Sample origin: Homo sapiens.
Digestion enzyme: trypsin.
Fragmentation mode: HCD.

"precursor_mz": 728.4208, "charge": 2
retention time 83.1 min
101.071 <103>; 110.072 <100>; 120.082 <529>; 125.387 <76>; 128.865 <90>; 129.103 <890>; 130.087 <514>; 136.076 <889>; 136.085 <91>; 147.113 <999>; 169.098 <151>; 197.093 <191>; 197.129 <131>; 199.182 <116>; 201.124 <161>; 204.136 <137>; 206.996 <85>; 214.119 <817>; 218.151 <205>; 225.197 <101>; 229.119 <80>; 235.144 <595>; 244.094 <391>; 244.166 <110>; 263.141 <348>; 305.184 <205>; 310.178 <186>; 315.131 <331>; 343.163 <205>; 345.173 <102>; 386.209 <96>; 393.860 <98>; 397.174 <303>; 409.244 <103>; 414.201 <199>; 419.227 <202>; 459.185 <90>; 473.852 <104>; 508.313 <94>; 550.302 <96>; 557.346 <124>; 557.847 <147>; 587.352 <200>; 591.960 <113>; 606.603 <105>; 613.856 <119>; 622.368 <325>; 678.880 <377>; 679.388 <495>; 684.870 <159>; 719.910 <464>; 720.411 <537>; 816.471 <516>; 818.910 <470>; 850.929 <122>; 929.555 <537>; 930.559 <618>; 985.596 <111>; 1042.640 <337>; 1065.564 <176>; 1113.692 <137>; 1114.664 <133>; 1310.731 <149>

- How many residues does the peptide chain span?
  It has 13 residues.

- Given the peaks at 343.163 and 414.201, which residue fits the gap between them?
  Between the peaks lies a gap of 71.038, matching alanine (A), for which the residue mass is 71.037.

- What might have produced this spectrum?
  VNEALLQRINSAK (firm)

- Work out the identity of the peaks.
  101.07 → Q immonium
129.10 → y1-H2O
130.09 → y1-NH3
147.11 → y1
197.09 → b2-NH3
201.12 → y2-NH3
214.12 → b2
218.15 → y2
305.18 → y3
315.13 → internal NEA
343.16 → b3
397.17 → b4-NH3
414.20 → b4
419.23 → y4
557.35 → y10^2
557.85 → y10^2 M+1
678.88 → y12^2
679.39 → y12^2 M+1
719.91 → precursor-NH3^2
720.41 → precursor-NH3^2 M+1
816.47 → y7
929.56 → y8
930.56 → y8 M+1
1042.64 → y9
1113.69 → y10

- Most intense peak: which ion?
  The ion y1 gives the peak at m/z 147.113; it corresponds to the last residue (K), charge 1+.

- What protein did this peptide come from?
  Aromatic-L-amino-acid decarboxylase (DDC, P20711), residues 419 to 431.

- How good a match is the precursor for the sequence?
  The calculated value is m/z 728.4175, and the resulting error is +4.5 ppm.

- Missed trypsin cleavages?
  1, after R8.